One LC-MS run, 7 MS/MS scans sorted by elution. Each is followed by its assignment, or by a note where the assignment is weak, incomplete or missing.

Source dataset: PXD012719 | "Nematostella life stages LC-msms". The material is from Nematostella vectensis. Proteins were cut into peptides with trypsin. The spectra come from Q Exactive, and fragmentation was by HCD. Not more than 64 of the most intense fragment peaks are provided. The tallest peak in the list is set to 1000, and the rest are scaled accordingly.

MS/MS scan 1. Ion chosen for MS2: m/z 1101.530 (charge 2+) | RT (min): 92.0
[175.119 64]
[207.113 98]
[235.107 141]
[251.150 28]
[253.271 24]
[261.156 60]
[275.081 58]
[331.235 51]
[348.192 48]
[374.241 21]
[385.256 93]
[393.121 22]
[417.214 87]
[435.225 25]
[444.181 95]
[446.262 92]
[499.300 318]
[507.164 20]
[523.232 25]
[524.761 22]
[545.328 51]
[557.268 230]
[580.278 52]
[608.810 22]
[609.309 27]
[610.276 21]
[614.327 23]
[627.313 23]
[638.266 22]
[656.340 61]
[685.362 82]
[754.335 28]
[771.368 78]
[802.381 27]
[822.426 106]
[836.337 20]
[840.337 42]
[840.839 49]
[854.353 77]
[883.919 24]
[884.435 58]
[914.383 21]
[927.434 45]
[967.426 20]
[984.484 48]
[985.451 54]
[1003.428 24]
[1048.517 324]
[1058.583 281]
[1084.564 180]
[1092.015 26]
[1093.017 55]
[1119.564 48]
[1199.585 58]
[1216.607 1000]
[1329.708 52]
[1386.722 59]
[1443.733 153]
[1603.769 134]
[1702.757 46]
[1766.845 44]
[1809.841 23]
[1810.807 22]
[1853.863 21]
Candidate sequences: {"SFLSYC(cam)GGLPAPEHADNPLR with an M+1 precursor": "very strong"}
Peaks accounted for:
[175.119 64] (y1)
[207.113 98] (a2)
[235.107 141] (b2)
[251.150 28] (n/a)
[253.271 24] (n/a)
[261.156 60] (n/a)
[275.081 58] (internal-C(cam)GG)
[331.235 51] (n/a)
[348.192 48] (b3)
[374.241 21] (n/a)
[385.256 93] (y3)
[393.121 22] (n/a)
[417.214 87] (b4-18)
[435.225 25] (b4)
[444.181 95] (n/a)
[446.262 92] (n/a)
[499.300 318] (y4)
[507.164 20] (n/a)
[523.232 25] (n/a)
[524.761 22] (n/a)
[545.328 51] (n/a)
[557.268 230] (n/a)
[580.278 52] (b5-18)
[608.810 22] (y11^2+)
[609.309 27] (y11^2+ 13C)
[610.276 21] (n/a)
[614.327 23] (y5)
[627.313 23] (n/a)
[638.266 22] (n/a)
[656.340 61] (y12-18^2+)
[685.362 82] (y6)
[754.335 28] (n/a)
[771.368 78] (n/a)
[802.381 27] (y15^2+)
[822.426 106] (y7)
[836.337 20] (n/a)
[840.337 42] (n/a)
[840.839 49] (n/a)
[854.353 77] (b8-18)
[883.919 24] (y16^2+)
[884.435 58] (n/a)
[914.383 21] (n/a)
[927.434 45] (y17^2+)
[967.426 20] (b9-18)
[984.484 48] (n/a)
[985.451 54] (b9)
[1003.428 24] (n/a)
[1048.517 324] (y9)
[1058.583 281] (n/a)
[1084.564 180] (n/a)
[1092.015 26] (prec-18^2+)
[1093.017 55] (n/a)
[1119.564 48] (y10)
[1199.585 58] (y11-17)
[1216.607 1000] (y11)
[1329.708 52] (y12)
[1386.722 59] (y13)
[1443.733 153] (y14)
[1603.769 134] (y15)
[1702.757 46] (b16)
[1766.845 44] (y16)
[1809.841 23] (n/a)
[1810.807 22] (n/a)
[1853.863 21] (y17)

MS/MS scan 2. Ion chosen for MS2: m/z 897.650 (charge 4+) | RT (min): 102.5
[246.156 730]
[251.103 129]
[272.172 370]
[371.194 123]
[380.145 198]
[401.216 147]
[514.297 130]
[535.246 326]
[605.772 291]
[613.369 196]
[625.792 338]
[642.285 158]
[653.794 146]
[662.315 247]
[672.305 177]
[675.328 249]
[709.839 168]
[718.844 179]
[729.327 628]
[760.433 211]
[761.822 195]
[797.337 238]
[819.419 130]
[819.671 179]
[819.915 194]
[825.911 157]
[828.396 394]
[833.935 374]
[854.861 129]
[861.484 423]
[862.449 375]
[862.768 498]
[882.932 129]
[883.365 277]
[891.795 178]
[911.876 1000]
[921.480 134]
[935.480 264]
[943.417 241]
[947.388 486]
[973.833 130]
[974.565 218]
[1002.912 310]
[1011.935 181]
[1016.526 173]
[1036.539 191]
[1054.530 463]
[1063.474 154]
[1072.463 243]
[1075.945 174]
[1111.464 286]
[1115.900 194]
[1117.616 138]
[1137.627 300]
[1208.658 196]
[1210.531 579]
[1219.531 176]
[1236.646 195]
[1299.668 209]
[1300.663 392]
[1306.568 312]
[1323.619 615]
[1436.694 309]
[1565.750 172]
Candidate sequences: {"FLDEHPGGEEVLLEQAGGDASESFEDVGHSSDAR with an M+1 precursor": "very strong"}
Peaks accounted for:
[246.156 730] (y2)
[251.103 129] (n/a)
[272.172 370] (n/a)
[371.194 123] (internal-LEQ)
[380.145 198] (n/a)
[401.216 147] (n/a)
[514.297 130] (n/a)
[535.246 326] (y5)
[605.772 291] (b11^2+)
[613.369 196] (n/a)
[625.792 338] (n/a)
[642.285 158] (b5)
[653.794 146] (y12^2+)
[662.315 247] (b12^2+)
[672.305 177] (y6)
[675.328 249] (n/a)
[709.839 168] (b13-18^2+)
[718.844 179] (b13^2+)
[729.327 628] (y7)
[760.433 211] (n/a)
[761.822 195] (y14^2+)
[797.337 238] (y15^2+)
[819.419 130] (n/a)
[819.671 179] (n/a)
[819.915 194] (n/a)
[825.911 157] (n/a)
[828.396 394] (y8)
[833.935 374] (n/a)
[854.861 129] (y16^2+)
[861.484 423] (n/a)
[862.449 375] (n/a)
[862.768 498] (n/a)
[882.932 129] (b16^2+)
[883.365 277] (y17^2+)
[891.795 178] (n/a)
[911.876 1000] (y18^2+)
[921.480 134] (n/a)
[935.480 264] (n/a)
[943.417 241] (y9)
[947.388 486] (y19^2+)
[973.833 130] (n/a)
[974.565 218] (n/a)
[1002.912 310] (y20-17^2+)
[1011.935 181] (n/a)
[1016.526 173] (n/a)
[1036.539 191] (n/a)
[1054.530 463] (n/a)
[1063.474 154] (n/a)
[1072.463 243] (y10)
[1075.945 174] (y21^2+)
[1111.464 286] (b10)
[1115.900 194] (n/a)
[1117.616 138] (n/a)
[1137.627 300] (n/a)
[1208.658 196] (n/a)
[1210.531 579] (b11)
[1219.531 176] (y11)
[1236.646 195] (n/a)
[1299.668 209] (n/a)
[1300.663 392] (n/a)
[1306.568 312] (y12)
[1323.619 615] (b12)
[1436.694 309] (b13)
[1565.750 172] (b14)

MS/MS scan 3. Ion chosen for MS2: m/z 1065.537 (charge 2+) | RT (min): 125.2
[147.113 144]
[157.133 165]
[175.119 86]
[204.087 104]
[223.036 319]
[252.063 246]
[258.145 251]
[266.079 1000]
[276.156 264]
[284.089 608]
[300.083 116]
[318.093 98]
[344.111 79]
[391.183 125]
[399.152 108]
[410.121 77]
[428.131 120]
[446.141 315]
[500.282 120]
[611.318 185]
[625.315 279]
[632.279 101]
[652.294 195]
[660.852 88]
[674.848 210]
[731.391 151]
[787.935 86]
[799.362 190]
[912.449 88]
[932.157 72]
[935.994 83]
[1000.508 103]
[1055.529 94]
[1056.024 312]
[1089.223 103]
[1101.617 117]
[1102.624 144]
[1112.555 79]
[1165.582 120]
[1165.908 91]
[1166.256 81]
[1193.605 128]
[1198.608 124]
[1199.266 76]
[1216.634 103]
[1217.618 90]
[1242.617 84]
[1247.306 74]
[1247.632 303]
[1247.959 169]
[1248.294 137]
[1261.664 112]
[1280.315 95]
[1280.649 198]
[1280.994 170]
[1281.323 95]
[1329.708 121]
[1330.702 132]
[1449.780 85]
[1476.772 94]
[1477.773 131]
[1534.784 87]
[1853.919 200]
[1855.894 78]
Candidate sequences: {"EGAMSRPFGVALLFGGFDEK with an M+2 precursor": "strong"}
Peaks accounted for:
[147.113 144] (y1)
[157.133 165] (n/a)
[175.119 86] (n/a)
[204.087 104] (n/a)
[223.036 319] (n/a)
[252.063 246] (n/a)
[258.145 251] (y2-18)
[266.079 1000] (n/a)
[276.156 264] (y2)
[284.089 608] (n/a)
[300.083 116] (n/a)
[318.093 98] (n/a)
[344.111 79] (n/a)
[391.183 125] (y3)
[399.152 108] (n/a)
[410.121 77] (n/a)
[428.131 120] (n/a)
[446.141 315] (n/a)
[500.282 120] (n/a)
[611.318 185] (n/a)
[625.315 279] (n/a)
[632.279 101] (b6)
[652.294 195] (y6)
[660.852 88] (n/a)
[674.848 210] (n/a)
[731.391 151] (n/a)
[787.935 86] (n/a)
[799.362 190] (y7)
[912.449 88] (y8)
[932.157 72] (n/a)
[935.994 83] (y17^2+)
[1000.508 103] (n/a)
[1055.529 94] (prec-18^2+)
[1056.024 312] (prec-17^2+)
[1089.223 103] (n/a)
[1101.617 117] (n/a)
[1102.624 144] (n/a)
[1112.555 79] (n/a)
[1165.582 120] (n/a)
[1165.908 91] (n/a)
[1166.256 81] (n/a)
[1193.605 128] (n/a)
[1198.608 124] (b12-18)
[1199.266 76] (n/a)
[1216.634 103] (b12)
[1217.618 90] (n/a)
[1242.617 84] (n/a)
[1247.306 74] (n/a)
[1247.632 303] (n/a)
[1247.959 169] (n/a)
[1248.294 137] (n/a)
[1261.664 112] (n/a)
[1280.315 95] (n/a)
[1280.649 198] (n/a)
[1280.994 170] (n/a)
[1281.323 95] (n/a)
[1329.708 121] (b13)
[1330.702 132] (b13 13C)
[1449.780 85] (n/a)
[1476.772 94] (b14)
[1477.773 131] (b14 13C)
[1534.784 87] (n/a)
[1853.919 200] (y17-17)
[1855.894 78] (n/a)

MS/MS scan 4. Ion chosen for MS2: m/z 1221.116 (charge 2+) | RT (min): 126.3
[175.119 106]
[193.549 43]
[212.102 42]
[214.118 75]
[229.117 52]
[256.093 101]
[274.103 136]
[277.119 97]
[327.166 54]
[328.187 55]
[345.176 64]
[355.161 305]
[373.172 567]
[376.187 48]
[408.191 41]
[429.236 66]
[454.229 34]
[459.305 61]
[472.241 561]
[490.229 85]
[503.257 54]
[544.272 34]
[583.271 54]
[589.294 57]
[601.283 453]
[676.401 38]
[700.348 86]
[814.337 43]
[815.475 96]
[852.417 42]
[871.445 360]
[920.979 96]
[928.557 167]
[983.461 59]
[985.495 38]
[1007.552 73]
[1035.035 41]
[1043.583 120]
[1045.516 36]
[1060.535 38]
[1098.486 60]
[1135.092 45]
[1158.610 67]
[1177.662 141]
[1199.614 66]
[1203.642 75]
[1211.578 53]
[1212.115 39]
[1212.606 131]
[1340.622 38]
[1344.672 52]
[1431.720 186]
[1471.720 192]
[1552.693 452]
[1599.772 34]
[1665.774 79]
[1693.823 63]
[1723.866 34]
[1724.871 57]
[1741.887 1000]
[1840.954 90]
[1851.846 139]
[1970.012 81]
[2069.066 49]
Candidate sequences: {"(carb)-ETVVEVPNVSWDDIGGLEGVKR": "strong"}
Peaks accounted for:
[175.119 106] (y1)
[193.549 43] (n/a)
[212.102 42] (internal-PN)
[214.118 75] (internal-NV)
[229.117 52] (internal-VE)
[256.093 101] (b2-18)
[274.103 136] (b2)
[277.119 97] (n/a)
[327.166 54] (n/a)
[328.187 55] (internal-VVE)
[345.176 64] (a3)
[355.161 305] (b3-18)
[373.172 567] (b3)
[376.187 48] (n/a)
[408.191 41] (n/a)
[429.236 66] (internal-TVVE)
[454.229 34] (b4-18)
[459.305 61] (y4)
[472.241 561] (b4)
[490.229 85] (n/a)
[503.257 54] (n/a)
[544.272 34] (n/a)
[583.271 54] (b5-18)
[589.294 57] (n/a)
[601.283 453] (b5)
[676.401 38] (n/a)
[700.348 86] (b6)
[814.337 43] (n/a)
[815.475 96] (y8)
[852.417 42] (n/a)
[871.445 360] (y16^2+)
[920.979 96] (y17^2+)
[928.557 167] (y9)
[983.461 59] (n/a)
[985.495 38] (y18^2+)
[1007.552 73] (n/a)
[1035.035 41] (y19^2+)
[1043.583 120] (y10)
[1045.516 36] (n/a)
[1060.535 38] (n/a)
[1098.486 60] (n/a)
[1135.092 45] (y21^2+)
[1158.610 67] (y11)
[1177.662 141] (n/a)
[1199.614 66] (n/a)
[1203.642 75] (n/a)
[1211.578 53] (n/a)
[1212.115 39] (prec-18^2+)
[1212.606 131] (prec-17^2+)
[1340.622 38] (n/a)
[1344.672 52] (n/a)
[1431.720 186] (y13)
[1471.720 192] (n/a)
[1552.693 452] (n/a)
[1599.772 34] (n/a)
[1665.774 79] (b15-18)
[1693.823 63] (n/a)
[1723.866 34] (y16-18)
[1724.871 57] (y16-17)
[1741.887 1000] (y16)
[1840.954 90] (y17)
[1851.846 139] (n/a)
[1970.012 81] (y18)
[2069.066 49] (y19)

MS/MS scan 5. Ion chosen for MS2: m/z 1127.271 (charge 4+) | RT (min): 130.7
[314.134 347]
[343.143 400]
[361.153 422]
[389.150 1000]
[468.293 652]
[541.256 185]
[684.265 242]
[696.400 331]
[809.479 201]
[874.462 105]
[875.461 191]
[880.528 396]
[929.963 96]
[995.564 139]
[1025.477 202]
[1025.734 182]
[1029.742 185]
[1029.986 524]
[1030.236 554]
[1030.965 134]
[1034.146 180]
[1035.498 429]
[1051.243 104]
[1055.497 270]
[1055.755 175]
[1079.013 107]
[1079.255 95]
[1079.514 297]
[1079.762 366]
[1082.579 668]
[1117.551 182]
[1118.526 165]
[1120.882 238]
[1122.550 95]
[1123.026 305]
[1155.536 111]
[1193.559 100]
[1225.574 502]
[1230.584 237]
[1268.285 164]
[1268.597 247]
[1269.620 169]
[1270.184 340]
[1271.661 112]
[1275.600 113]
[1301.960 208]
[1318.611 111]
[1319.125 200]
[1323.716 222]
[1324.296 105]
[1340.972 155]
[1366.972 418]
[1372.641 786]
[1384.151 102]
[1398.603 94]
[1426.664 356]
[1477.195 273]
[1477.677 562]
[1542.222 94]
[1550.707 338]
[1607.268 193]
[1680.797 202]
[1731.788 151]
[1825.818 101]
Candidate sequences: {"MEPLDTQN(deam)NTFLFTSESVGEGHPDKMC(cam)DQISDAILDAHLK with an M+1 precursor": "very weak", "MEPLDTQNN(deam)TFLFTSESVGEGHPDKMC(cam)DQISDAILDAHLK with an M+1 precursor": "very weak", "MEPLDTQNNTFLFTSESVGEGHPDKMC(cam)DQISDAILDAHLK with an M+2 precursor": "very weak", "MEPLDTQ(deam)NNTFLFTSESVGEGHPDKMC(cam)DQISDAILDAHLK with an M+1 precursor": "very weak"}
Either deamidation, or the instrument picked a heavier isotope.
Peaks accounted for under the best match:
[314.134 347] (n/a)
[343.143 400] (n/a)
[361.153 422] (n/a)
[389.150 1000] (n/a)
[468.293 652] (y4)
[541.256 185] (n/a)
[684.265 242] (n/a)
[696.400 331] (y6)
[809.479 201] (y7)
[874.462 105] (n/a)
[875.461 191] (n/a)
[880.528 396] (y8)
[929.963 96] (n/a)
[995.564 139] (y9)
[1025.477 202] (n/a)
[1025.734 182] (n/a)
[1029.742 185] (n/a)
[1029.986 524] (n/a)
[1030.236 554] (n/a)
[1030.965 134] (n/a)
[1034.146 180] (y28^3+)
[1035.498 429] (y18^2+)
[1051.243 104] (n/a)
[1055.497 270] (n/a)
[1055.755 175] (n/a)
[1079.013 107] (n/a)
[1079.255 95] (n/a)
[1079.514 297] (n/a)
[1079.762 366] (n/a)
[1082.579 668] (y10)
[1117.551 182] (n/a)
[1118.526 165] (n/a)
[1120.882 238] (y30^3+)
[1122.550 95] (n/a)
[1123.026 305] (n/a)
[1155.536 111] (n/a)
[1193.559 100] (n/a)
[1225.574 502] (y22^2+)
[1230.584 237] (n/a)
[1268.285 164] (n/a)
[1268.597 247] (n/a)
[1269.620 169] (n/a)
[1270.184 340] (n/a)
[1271.661 112] (n/a)
[1275.600 113] (n/a)
[1301.960 208] (n/a)
[1318.611 111] (y24^2+)
[1319.125 200] (n/a)
[1323.716 222] (y12)
[1324.296 105] (n/a)
[1340.972 155] (n/a)
[1366.972 418] (n/a)
[1372.641 786] (n/a)
[1384.151 102] (n/a)
[1398.603 94] (n/a)
[1426.664 356] (y26^2+)
[1477.195 273] (y27^2+)
[1477.677 562] (n/a)
[1542.222 94] (y28-17^2+)
[1550.707 338] (y28^2+)
[1607.268 193] (y29^2+)
[1680.797 202] (y30^2+)
[1731.788 151] (n/a)
[1825.818 101] (n/a)

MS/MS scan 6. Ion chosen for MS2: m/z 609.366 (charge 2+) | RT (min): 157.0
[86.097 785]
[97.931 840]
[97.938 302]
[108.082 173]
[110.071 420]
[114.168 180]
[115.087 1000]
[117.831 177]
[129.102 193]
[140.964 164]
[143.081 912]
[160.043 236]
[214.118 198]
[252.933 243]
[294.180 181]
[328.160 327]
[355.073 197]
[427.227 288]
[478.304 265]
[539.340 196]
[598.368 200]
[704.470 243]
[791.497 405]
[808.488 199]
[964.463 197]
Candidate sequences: {"(carb)-VANVSLLALFK": "strong"}
Peaks accounted for:
[86.097 785] (Imm-L/I)
[97.931 840] (n/a)
[97.938 302] (n/a)
[108.082 173] (n/a)
[110.071 420] (n/a)
[114.168 180] (n/a)
[115.087 1000] (a1)
[117.831 177] (n/a)
[129.102 193] (y1-18)
[140.964 164] (n/a)
[143.081 912] (b1)
[160.043 236] (n/a)
[214.118 198] (b2)
[252.933 243] (n/a)
[294.180 181] (y2)
[328.160 327] (b3)
[355.073 197] (n/a)
[427.227 288] (b4)
[478.304 265] (y4)
[539.340 196] (n/a)
[598.368 200] (n/a)
[704.470 243] (y6)
[791.497 405] (y7)
[808.488 199] (n/a)
[964.463 197] (n/a)

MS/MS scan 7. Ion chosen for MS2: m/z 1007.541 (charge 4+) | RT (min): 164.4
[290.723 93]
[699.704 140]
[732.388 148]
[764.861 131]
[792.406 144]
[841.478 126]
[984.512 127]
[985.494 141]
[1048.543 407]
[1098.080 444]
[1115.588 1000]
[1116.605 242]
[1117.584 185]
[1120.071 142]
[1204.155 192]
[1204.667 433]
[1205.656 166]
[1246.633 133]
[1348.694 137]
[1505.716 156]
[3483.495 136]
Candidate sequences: {"GFKDQIYDVFTRLPTSVQVVLLSATMPTDVLEVTNK with an M+2 precursor": "weak"}
Peaks accounted for:
[290.723 93] (n/a)
[699.704 140] (n/a)
[732.388 148] (b19^3+)
[764.861 131] (n/a)
[792.406 144] (b13^2+)
[841.478 126] (n/a)
[984.512 127] (b17^2+)
[985.494 141] (n/a)
[1048.543 407] (b18^2+)
[1098.080 444] (b19^2+)
[1115.588 1000] (y10)
[1116.605 242] (n/a)
[1117.584 185] (n/a)
[1120.071 142] (n/a)
[1204.155 192] (b21^2+)
[1204.667 433] (n/a)
[1205.656 166] (n/a)
[1246.633 133] (y11)
[1348.694 137] (n/a)
[1505.716 156] (n/a)
[3483.495 136] (n/a)